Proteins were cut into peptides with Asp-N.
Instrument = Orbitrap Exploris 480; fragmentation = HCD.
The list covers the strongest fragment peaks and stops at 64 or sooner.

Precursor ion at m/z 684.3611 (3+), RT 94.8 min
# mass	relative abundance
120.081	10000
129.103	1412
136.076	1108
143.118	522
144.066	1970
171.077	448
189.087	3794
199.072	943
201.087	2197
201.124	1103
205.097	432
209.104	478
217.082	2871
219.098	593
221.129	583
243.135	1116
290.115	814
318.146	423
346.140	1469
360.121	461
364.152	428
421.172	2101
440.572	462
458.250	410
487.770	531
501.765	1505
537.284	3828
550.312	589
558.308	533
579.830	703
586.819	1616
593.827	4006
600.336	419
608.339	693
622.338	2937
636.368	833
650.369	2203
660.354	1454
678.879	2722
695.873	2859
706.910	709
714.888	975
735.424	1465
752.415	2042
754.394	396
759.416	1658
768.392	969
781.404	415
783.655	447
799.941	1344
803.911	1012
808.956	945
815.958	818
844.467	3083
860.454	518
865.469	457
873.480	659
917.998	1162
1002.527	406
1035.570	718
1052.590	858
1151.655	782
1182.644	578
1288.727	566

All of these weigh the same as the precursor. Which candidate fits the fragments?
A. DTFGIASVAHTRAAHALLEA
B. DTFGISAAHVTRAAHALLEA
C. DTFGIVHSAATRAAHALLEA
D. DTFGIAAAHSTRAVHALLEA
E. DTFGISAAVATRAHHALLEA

Pick B, DTFGISAAHVTRAAHALLEA. b and y ions matched to peaks: 12 for A, 14 for B, 12 for C, 11 for D and 12 for E.

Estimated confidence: 99%
Annotation: 120.081 (imm. F), 189.087 (a2+), 199.072 (b2-H2O+), 201.087 (y2-H2O+), 201.124 (int(IS)), 205.097 (int(FG)), 209.104 (int(AH)), 217.082 (b2+), 219.098 (y2+), 243.135 (int(LE)), 346.140 (b3-H2O+), 364.152 (b3+), 421.172 (b4+), 759.416 (y15++), 768.392 (b15++), 803.911 (b16++), 815.958 (y16++), 844.467 (y17++), 860.454 (b17++), 917.998 (y18++), 1035.570 (y10-NH3+), 1052.590 (y10+), 1151.655 (y11+), 1288.727 (y12+)